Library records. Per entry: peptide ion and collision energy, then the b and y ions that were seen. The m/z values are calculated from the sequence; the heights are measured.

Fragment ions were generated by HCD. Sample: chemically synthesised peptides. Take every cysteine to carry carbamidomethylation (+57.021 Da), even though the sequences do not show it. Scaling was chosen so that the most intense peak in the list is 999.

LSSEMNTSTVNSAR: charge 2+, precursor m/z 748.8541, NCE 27
175.12 55 y1
201.12 166 b2
246.16 55 y2
333.19 139 y3
417.20 222 b4
447.23 361 y4
540.76 28 y10++
546.30 250 y5
548.24 111 b5
647.35 361 y6
648.80 55 y12++
662.28 55 b6
692.31 83 y13++
734.38 805 y7
763.33 55 b7
835.43 721 y8
949.47 999 y9
1080.51 666 y10
1209.55 166 y11
1296.58 166 y12
1383.62 83 y13

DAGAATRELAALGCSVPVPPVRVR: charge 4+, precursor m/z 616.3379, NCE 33
175.12 378 y1
187.07 243 b2
244.09 243 b3
307.20 54 y8+++
315.13 81 b4
362.23 459 y6++
422.58 27 y11+++
443.22 81 b9++
460.30 594 y8++
478.74 135 b10++
509.83 108 y9++
514.26 54 b11++
553.35 243 y10++
599.31 27 b13++
607.35 54 y17+++
626.41 54 y5
633.36 297 y11++
661.87 999 y12++
693.06 54 y19+++
716.74 324 y20+++
718.41 297 y13++
723.46 162 y6
740.42 108 y21+++
753.93 162 y14++
759.43 675 y22+++
772.36 108 b8
789.45 135 y15++
885.44 54 b9
919.58 108 y8
956.48 108 b10
1027.52 189 b11
1140.60 27 b12

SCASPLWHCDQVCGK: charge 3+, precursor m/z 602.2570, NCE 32
147.11 100 y1
204.13 280 y2
248.07 809 b2
296.15 30 y5++
319.11 280 b3
364.16 500 y3
406.14 50 b4
463.23 90 y4
470.21 10 b8++
502.21 230 y8++
591.29 110 y5
595.25 380 y9++
651.79 110 y10++
700.32 999 y11++
706.32 110 y6
743.83 500 y12++
779.35 559 y13++
859.37 20 y14++
866.35 330 y7
939.41 10 b8
1003.41 460 y8
1189.49 180 y9
1302.57 50 y10
1399.62 20 y11

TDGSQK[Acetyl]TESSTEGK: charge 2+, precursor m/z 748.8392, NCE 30
147.11 60 y1
204.13 390 y2
217.08 270 b2
274.10 190 b3
333.18 150 y3
361.14 70 b4
434.22 160 y4
489.19 100 b5
504.75 20 y9++
521.26 210 y5
568.78 110 y10++
608.29 470 y6
612.29 60 y11++
640.80 90 y12++
659.30 120 b6
737.33 430 y7
760.35 20 b7
838.38 999 y8
889.39 30 b8
1008.48 639 y9
1136.54 150 y10
1223.57 60 y11
1280.60 140 y12

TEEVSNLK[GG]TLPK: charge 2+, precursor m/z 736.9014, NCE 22
147.11 40 y1
231.10 390 b2
244.17 599 y2
357.25 190 y3
360.14 529 b3
458.30 160 y4
459.21 310 b4
546.24 60 b5
621.86 470 y10++
686.38 60 y11++
700.44 310 y5
773.37 110 b7
813.52 140 y6
927.56 320 y7
1014.59 999 y8
1113.66 350 y9
1116.55 90 b9
1229.64 420 b10
1242.71 310 y10